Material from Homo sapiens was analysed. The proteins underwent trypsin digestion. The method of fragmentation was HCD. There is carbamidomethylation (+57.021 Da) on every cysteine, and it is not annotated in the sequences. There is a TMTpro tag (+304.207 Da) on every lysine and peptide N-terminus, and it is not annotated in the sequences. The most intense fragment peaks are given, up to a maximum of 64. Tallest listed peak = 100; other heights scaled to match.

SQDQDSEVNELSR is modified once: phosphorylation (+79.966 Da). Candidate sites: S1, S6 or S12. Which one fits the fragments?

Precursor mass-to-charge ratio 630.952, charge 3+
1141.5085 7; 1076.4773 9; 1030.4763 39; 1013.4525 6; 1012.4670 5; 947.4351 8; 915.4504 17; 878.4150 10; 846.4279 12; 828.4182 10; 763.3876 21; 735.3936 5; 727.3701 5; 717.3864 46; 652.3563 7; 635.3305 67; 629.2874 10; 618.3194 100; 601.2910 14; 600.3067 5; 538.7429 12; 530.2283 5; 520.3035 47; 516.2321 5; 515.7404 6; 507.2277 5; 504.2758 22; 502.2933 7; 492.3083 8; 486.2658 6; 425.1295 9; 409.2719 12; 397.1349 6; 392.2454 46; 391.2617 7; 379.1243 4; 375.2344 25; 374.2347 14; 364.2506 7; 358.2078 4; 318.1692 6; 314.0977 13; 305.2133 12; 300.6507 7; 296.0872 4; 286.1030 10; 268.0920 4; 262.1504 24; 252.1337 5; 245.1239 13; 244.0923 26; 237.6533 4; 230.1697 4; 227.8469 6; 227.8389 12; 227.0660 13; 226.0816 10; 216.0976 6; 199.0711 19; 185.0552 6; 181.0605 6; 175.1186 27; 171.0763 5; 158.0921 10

Site assignment: S6 (SQDQDS[Phospho]EVNELSR). Supporting ion data: b1 at 392.2454, b2 at 520.3035 and b3 at 635.3305. Fit: S6, not S1. Localization to S6 is in line with y3 at 375.2344, y5 at 618.3194 and y6 at 717.3864; localization to S12 is not.

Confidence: confident
Marked peaks: y1-17 = 158.0921, y1 = 175.1186, internal QD-28 = 216.0976, internal QD = 244.0923, y2-17 = 245.1239, y2 = 262.1504, cleaved tag = 305.2133, y3-17 = 358.2078, a1 = 364.2506, y3 = 375.2344, b1 = 392.2454, y4-18 = 486.2658, a2 = 492.3083, b2-18 = 502.2933, y4 = 504.2758, y9-98^2 = 515.7404, b2 = 520.3035, y5-18 = 600.3067, y5-17 = 601.2910, y5 = 618.3194, b3 = 635.3305, y6 = 717.3864, a4 = 735.3936, b4 = 763.3876, y7-18 = 828.4182, y7 = 846.4279, b5 = 878.4150, y8-98 = 915.4504, b6-98 = 947.4351, y9-98 = 1030.4763, b7-98 = 1076.4773